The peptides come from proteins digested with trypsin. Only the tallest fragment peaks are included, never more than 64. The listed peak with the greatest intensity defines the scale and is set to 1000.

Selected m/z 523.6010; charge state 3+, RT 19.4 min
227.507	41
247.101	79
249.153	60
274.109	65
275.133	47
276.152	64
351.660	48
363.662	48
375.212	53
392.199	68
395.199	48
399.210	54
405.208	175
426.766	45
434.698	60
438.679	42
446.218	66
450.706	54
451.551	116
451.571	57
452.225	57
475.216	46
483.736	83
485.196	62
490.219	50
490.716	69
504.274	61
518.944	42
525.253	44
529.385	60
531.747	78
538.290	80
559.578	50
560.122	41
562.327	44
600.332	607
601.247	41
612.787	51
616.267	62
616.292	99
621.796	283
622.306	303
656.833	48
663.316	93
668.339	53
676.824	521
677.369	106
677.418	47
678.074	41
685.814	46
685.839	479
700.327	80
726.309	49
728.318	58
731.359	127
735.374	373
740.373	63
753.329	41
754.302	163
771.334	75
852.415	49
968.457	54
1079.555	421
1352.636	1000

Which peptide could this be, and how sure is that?
VVQYLNDHPQVEK
ID confidence: confident, 99%

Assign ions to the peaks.
276.152 [y2] | 475.216 [y8-NH3++] | 483.736 [y8++] | 525.253 [b9-NH3++] | 600.332 [y5] | 676.824 [y11-H2O++] | 685.839 [y11++] | 735.374 [y12++] | 852.415 [y7] | 1079.555 [y9] | 1352.636 [y11-H2O]

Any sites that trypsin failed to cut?
No.

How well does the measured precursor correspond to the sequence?
The error is -11.6 ppm relative to the theoretical m/z of 523.6071.

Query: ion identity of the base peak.
Assignment for m/z 1352.636: y11-H2O, i.e. the last 11 residues (QYLNDHPQVEK), charge 1+ after loss of water.

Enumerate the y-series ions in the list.
y2, y5, y7, y8, y9, y11 and y12.